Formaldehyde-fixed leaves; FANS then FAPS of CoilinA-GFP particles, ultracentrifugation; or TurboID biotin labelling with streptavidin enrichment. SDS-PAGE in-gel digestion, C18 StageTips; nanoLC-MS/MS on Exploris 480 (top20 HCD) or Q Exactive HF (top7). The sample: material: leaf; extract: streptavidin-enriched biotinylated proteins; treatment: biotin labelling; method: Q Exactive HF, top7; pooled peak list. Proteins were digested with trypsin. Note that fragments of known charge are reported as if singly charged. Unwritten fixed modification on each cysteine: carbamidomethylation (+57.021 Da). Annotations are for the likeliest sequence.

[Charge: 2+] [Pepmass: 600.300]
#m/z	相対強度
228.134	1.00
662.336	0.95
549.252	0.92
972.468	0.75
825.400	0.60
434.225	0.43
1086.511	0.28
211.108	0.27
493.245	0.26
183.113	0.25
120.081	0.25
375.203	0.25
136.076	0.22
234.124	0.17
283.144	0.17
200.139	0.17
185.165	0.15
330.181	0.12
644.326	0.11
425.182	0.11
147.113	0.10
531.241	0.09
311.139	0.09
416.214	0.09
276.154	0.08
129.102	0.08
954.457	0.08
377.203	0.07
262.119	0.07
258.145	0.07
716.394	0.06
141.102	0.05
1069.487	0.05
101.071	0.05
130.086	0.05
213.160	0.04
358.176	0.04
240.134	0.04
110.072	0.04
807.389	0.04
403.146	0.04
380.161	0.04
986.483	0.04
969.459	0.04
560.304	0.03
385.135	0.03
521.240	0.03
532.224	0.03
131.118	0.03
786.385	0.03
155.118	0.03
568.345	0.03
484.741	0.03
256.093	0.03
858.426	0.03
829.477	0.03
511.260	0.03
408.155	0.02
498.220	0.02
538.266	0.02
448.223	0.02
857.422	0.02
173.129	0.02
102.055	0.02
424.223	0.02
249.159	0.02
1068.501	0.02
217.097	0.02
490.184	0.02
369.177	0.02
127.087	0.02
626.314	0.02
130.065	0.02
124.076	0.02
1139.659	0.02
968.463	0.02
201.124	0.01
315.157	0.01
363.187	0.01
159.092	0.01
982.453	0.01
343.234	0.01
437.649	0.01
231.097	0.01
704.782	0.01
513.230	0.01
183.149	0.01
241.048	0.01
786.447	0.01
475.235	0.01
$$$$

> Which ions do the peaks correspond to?
y1 +K at 147.11; y2 +E at 276.15; y3 +T at 377.20; y4 +G at 434.23; y5 +N[+0.9840] at 549.25; y6 +L at 662.34; y7 +Y at 825.40; y8 +F at 972.47; y9 +N at 1086.51; b2 +IN at 228.13; b3 +F at 375.20; b4 +Y at 538.27; y1-H2O at 129.10; y1-NH3 at 130.09; y2-H2O at 258.15; y4-H2O at 416.21; y5-H2O at 531.24; y5-NH3 at 532.22; y6-H2O at 644.33; y7-H2O at 807.39; y8-H2O at 954.46; y9-H2O at 1068.50; y9-NH3 at 1069.49; b2-NH3 at 211.11; b3-NH3 at 358.18; b4-NH3 at 521.24; a2 at 200.14; TE internal at 231.10; NF-CO internal at 234.12; NF internal at 262.12; FY-CO internal at 283.14; FY internal at 311.14; N[+0.9840]GTE internal at 403.15; FYL internal at 424.22; NFY internal at 425.18; imm. E at 102.06; imm. F at 120.08; imm. Y at 136.08

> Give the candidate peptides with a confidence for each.
INFYLN[+0.9840]GTEK
Confidence: very high

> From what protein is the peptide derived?
Peptide-N4-(N-acetyl-beta- glucosaminyl)asparagine amidase A-like (LOC104220039, A0A1U7W3D8, Nicotiana sylvestris), residues 429 to 438 (shared; other genes: 1).

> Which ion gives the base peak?
Assignment for m/z 228.134: b2, i.e. the first 2 residues (IN), charge 1+.

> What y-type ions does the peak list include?
y1, y2, y3, y4, y5, y6, y7, y8 and y9.